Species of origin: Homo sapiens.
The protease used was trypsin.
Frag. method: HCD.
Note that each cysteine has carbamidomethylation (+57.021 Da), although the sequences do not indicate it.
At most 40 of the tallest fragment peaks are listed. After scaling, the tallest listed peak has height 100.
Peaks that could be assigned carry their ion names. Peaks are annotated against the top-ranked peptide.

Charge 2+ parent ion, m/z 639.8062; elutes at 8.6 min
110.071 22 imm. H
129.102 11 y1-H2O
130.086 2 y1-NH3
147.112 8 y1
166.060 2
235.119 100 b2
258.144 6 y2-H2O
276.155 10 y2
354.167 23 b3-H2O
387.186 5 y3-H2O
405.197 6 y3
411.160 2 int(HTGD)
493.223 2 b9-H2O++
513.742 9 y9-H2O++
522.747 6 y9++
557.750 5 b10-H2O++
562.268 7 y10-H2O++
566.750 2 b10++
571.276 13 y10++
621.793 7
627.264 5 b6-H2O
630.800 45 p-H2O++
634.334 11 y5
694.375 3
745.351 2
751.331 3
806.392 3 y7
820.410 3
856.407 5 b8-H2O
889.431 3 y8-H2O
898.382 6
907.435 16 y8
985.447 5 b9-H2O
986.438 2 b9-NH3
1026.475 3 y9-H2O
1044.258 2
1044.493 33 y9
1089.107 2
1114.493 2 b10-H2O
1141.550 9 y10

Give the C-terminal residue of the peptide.
Lysine, symbol K.

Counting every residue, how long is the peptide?
Residues: 11.

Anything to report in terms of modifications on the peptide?
No modifications to list.

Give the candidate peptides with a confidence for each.
HPHTGDTKEEK - very strong

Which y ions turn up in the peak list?
y1, y2, y3, y5, y7, y8, y9 and y10.